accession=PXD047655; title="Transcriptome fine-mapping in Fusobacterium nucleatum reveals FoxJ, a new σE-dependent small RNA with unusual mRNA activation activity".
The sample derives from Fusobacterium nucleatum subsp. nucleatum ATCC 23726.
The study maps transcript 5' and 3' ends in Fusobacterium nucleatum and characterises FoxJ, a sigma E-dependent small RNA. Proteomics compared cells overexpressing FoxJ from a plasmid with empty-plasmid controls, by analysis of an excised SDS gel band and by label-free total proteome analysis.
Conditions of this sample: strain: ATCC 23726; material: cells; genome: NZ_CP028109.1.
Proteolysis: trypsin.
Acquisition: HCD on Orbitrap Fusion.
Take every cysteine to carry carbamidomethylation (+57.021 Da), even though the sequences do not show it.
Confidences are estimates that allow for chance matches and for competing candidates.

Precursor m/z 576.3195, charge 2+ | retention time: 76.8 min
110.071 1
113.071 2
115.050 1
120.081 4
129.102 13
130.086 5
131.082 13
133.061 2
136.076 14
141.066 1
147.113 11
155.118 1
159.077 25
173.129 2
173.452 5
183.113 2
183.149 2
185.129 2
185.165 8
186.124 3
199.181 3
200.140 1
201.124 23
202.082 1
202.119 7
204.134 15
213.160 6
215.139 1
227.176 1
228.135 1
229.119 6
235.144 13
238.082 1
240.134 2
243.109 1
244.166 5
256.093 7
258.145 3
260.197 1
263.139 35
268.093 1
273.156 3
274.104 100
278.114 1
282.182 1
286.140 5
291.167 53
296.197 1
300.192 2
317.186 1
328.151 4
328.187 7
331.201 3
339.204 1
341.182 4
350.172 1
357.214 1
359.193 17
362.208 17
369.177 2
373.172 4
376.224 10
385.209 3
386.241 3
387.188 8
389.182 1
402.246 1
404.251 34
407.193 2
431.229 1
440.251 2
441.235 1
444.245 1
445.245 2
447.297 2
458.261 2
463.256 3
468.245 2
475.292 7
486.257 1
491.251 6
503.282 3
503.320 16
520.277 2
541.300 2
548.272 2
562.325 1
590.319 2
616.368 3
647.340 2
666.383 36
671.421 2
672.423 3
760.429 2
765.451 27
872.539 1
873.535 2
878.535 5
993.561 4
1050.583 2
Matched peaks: 147.113 is y1; 204.134 is y2; 291.167 is y3; 404.251 is y4; 503.320 is y5; 666.383 is y6; 765.451 is y7; 878.535 is y8; 993.561 is y9; 1050.583 is y10; 159.077 is b2; 274.104 is b3; 387.188 is b4; 486.257 is b5; 129.102 is y1-H2O; 130.086 is y1-NH3; 186.124 is y2-H2O; 273.156 is y3-H2O; 386.241 is y4-H2O; 141.066 is b2-H2O; 256.093 is b3-H2O; 369.177 is b4-H2O; 468.245 is b5-H2O; 131.082 is a2; 359.193 is a4; 458.261 is a5; 173.129 is internal IS-CO; 183.113 is internal IS-H2O; 185.165 is internal IV-CO; 201.124 is internal IS; 213.160 is internal IV; 229.119 is internal DI; 235.144 is internal VY-CO; 240.134 is internal ISG-H2O; 258.145 is internal ISG; 263.139 is internal VY; 282.182 is internal VIS-H2O; 286.140 is internal GDI; 300.192 is internal VIS; 328.187 is internal DIV; 357.214 is internal VISG; 362.208 is internal VYV; 376.224 is internal IVY; 385.209 is internal GDIV; 463.256 is internal YVIS; 475.292 is internal IVYV; 491.251 is internal DIVY; 136.076 is immonium Y
Best match: TGDIVYVISGK
Confidence in the match: 0.99
Alternatives: nothing close
Modified residues: none
Molecular formula: C52H86N12O17
Monoisotopic mass: 1150.6234 Da
Precursor mass error: +0.9 ppm
Cleavages seen: 10 of 10
From protein: Large ribosomal subunit protein uL24 (rplX, Q8RIG6)
Position in protein: 17-27
Species: Fusobacterium nucleatum
Measured neutral mass: 1150.624 Da
Order taken from the database: none
Apparently also in the isolation window: IKSDLPINQVIATSPK (3+, m/z 575.34): 244.166 is y2; 331.201 is y3; 444.245 is b4; 503.282 is y5; 616.368 is y6